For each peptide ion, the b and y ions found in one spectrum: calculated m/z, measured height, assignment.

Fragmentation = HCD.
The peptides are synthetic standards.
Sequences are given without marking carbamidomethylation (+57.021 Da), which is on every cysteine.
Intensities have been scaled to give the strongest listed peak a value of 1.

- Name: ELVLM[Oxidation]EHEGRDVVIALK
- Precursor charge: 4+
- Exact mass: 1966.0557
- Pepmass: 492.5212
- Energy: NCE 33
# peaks
m_z:147.113 h:0.39 assignment:y1
m_z:243.134 h:0.07 assignment:b2
m_z:260.197 h:0.14 assignment:y2
m_z:331.234 h:0.12 assignment:y3
m_z:412.907 h:0.04 assignment:y11+++
m_z:444.318 h:0.05 assignment:y4
m_z:455.921 h:0.03 assignment:y12+++
m_z:485.806 h:0.13 assignment:y9++
m_z:504.933 h:0.48 assignment:y13+++
m_z:542.628 h:1.00 assignment:y14+++
m_z:543.386 h:0.02 assignment:y5
m_z:550.327 h:0.13 assignment:y10++
m_z:575.650 h:0.26 assignment:y15+++
m_z:613.345 h:0.02 assignment:y16+++
m_z:618.857 h:0.27 assignment:y11++
m_z:642.455 h:0.03 assignment:y6
m_z:683.378 h:0.45 assignment:y12++
m_z:756.896 h:0.35 assignment:y13++
m_z:762.380 h:0.02 assignment:b13++
m_z:813.438 h:0.10 assignment:y14++
$$$$

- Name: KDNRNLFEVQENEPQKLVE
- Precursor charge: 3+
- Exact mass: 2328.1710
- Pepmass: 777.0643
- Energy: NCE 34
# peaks
m_z:148.060 h:1.00 assignment:y1
m_z:244.129 h:0.18 assignment:b2
m_z:247.129 h:0.41 assignment:y2
m_z:314.662 h:0.06 assignment:b5++
m_z:357.213 h:0.35 assignment:y6++
m_z:371.204 h:0.06 assignment:b6++
m_z:444.738 h:0.29 assignment:b7++
m_z:488.308 h:0.29 assignment:y4
m_z:509.259 h:0.94 assignment:b8++
m_z:514.273 h:0.12 assignment:b4
m_z:543.277 h:0.06 assignment:y9++
m_z:558.793 h:0.59 assignment:b9++
m_z:622.823 h:0.29 assignment:b10++
m_z:628.316 h:0.18 assignment:b5
m_z:687.344 h:0.18 assignment:b11++
m_z:713.419 h:0.65 assignment:y6
m_z:741.400 h:0.24 assignment:b6
m_z:744.365 h:0.24 assignment:b12++
m_z:794.896 h:0.06 assignment:y13++
m_z:808.887 h:0.47 assignment:b13++
m_z:857.413 h:0.12 assignment:b14++
m_z:888.469 h:0.29 assignment:b7
m_z:921.442 h:0.18 assignment:b15++
m_z:956.505 h:0.12 assignment:y8
m_z:985.490 h:0.12 assignment:b16++
m_z:986.510 h:0.12 assignment:y16++
m_z:1017.511 h:0.65 assignment:b8
m_z:1042.032 h:0.12 assignment:b17++
m_z:1116.580 h:0.29 assignment:b9
m_z:1244.638 h:0.12 assignment:b10
$$$$

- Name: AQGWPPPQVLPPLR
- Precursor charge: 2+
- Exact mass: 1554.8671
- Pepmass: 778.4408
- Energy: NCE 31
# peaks
m_z:175.119 h:0.01 assignment:y1
m_z:200.103 h:0.20 assignment:b2
m_z:257.124 h:0.23 assignment:b3
m_z:443.204 h:0.10 assignment:b4
m_z:460.290 h:0.09 assignment:y8++
m_z:482.309 h:0.18 assignment:y4
m_z:508.816 h:0.25 assignment:y9++
m_z:540.257 h:0.03 assignment:b5
m_z:557.343 h:0.99 assignment:y10++
m_z:595.393 h:0.03 assignment:y5
m_z:650.382 h:0.02 assignment:y11++
m_z:694.461 h:0.02 assignment:y6
m_z:919.572 h:0.10 assignment:y8
m_z:1016.625 h:0.19 assignment:y9
m_z:1074.573 h:0.02 assignment:b10
m_z:1113.678 h:1.00 assignment:y10
m_z:1356.779 h:0.04 assignment:y12
$$$$

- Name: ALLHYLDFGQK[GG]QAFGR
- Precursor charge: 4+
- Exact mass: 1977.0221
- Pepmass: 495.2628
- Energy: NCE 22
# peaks
m_z:185.128 h:0.15 assignment:b2
m_z:225.627 h:0.02 assignment:y4++
m_z:232.140 h:0.08 assignment:y2
m_z:356.213 h:0.02 assignment:b6++
m_z:379.209 h:0.21 assignment:y3
m_z:384.868 h:0.02 assignment:y9+++
m_z:410.725 h:0.07 assignment:y6++
m_z:413.727 h:0.09 assignment:b7++
m_z:450.246 h:0.29 assignment:y4
m_z:467.582 h:0.03 assignment:b11+++
m_z:474.754 h:0.04 assignment:y7++
m_z:487.261 h:0.03 assignment:b8++
m_z:503.265 h:0.23 assignment:y8++
m_z:510.268 h:0.04 assignment:b12+++
m_z:515.771 h:0.02 assignment:b9++
m_z:533.947 h:0.02 assignment:b13+++
m_z:560.946 h:0.10 assignment:y13+++
m_z:576.799 h:0.22 assignment:y9++
m_z:578.305 h:0.13 assignment:y5
m_z:598.335 h:0.06 assignment:b5
m_z:598.641 h:1.00 assignment:y14+++
m_z:634.313 h:0.21 assignment:y10++
m_z:636.336 h:0.18 assignment:y15+++
m_z:690.855 h:0.02 assignment:y11++
m_z:700.870 h:0.05 assignment:b11++
m_z:711.419 h:0.04 assignment:b6
m_z:764.899 h:0.04 assignment:b12++
m_z:772.386 h:0.12 assignment:y12++
m_z:800.418 h:0.04 assignment:b13++
m_z:820.442 h:0.04 assignment:y6
m_z:826.446 h:0.17 assignment:b7
m_z:840.916 h:0.02 assignment:y13++
m_z:973.514 h:0.03 assignment:b8
$$$$